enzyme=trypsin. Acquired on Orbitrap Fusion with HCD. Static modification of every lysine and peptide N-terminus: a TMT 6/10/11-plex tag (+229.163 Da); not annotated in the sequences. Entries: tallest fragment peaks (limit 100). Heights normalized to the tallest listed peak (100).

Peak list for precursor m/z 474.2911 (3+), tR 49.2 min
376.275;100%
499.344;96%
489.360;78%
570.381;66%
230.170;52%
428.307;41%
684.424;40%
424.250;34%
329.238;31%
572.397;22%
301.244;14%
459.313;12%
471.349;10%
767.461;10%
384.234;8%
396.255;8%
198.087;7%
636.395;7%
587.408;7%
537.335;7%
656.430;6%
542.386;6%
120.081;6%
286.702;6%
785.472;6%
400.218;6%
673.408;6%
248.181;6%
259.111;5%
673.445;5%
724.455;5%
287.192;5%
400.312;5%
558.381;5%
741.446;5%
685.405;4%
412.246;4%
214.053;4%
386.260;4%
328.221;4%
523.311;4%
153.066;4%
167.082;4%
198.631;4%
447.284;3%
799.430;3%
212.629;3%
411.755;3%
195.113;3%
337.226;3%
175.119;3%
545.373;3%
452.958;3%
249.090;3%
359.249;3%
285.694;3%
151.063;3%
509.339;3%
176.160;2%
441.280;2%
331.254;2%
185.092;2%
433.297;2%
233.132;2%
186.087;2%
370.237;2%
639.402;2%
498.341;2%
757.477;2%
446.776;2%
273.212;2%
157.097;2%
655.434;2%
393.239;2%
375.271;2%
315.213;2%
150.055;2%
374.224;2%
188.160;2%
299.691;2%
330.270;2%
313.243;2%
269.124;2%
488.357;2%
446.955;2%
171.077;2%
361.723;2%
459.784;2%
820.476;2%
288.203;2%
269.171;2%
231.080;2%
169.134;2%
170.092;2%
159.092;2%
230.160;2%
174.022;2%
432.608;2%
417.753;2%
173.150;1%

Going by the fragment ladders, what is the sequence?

With a charge of 3+, the precursor at m/z 474.2911 amounts to 1419.851 Da as a neutral molecule.

In the y series, reading runs from the C-terminus and begins at water plus a proton (19.018):
y1 376.275: +357.257 = K(+229.16)
y2 489.360: +113.085 = L/I
y3 636.395: +147.035 = M(+15.99)
From the last y ion up to MH+: 784.46 = an open gap

b series, N-terminal end first, starting from the mass of a proton (1.007):
b1 329.238: +328.231 = V with the terminal +229.16
b2 428.307: +99.069 = V
b3 499.344: +71.037 = A
b4 570.381: +71.037 = A
b5 684.424: +114.043 = N
b6 785.472: +101.048 = T
Subtract the last b ion from the whole peptide (MH+, less water): 617.38 = an open gap

VVAANTM[Oxidation]LK is the matched peptide, and its calculated mass is 1419.853 Da. Telling L from I takes more than these masses.

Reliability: 99%
Fragment assignments:
m/z 186.09: internal-AN
m/z 230.17: whole tag
m/z 231.08: internal-TM[Oxidation]-H2O
m/z 249.09: internal-TM[Oxidation]
m/z 301.24: a1+
m/z 329.24: b1+
m/z 359.25: y1-NH3+
m/z 376.28: y1+
m/z 400.31: a2+
m/z 428.31: b2+
m/z 452.96: precursor-CH4SO+++
m/z 471.35: a3+
m/z 489.36: y2+
m/z 499.34: b3+
m/z 542.39: a4+
m/z 570.38: b4+
m/z 572.40: y3-CH4SO+
m/z 636.40: y3+
m/z 656.43: a5+
m/z 673.45: y4-CH4SO+
m/z 684.42: b5+
m/z 757.48: a6+
m/z 767.46: b6-H2O+
m/z 785.47: b6+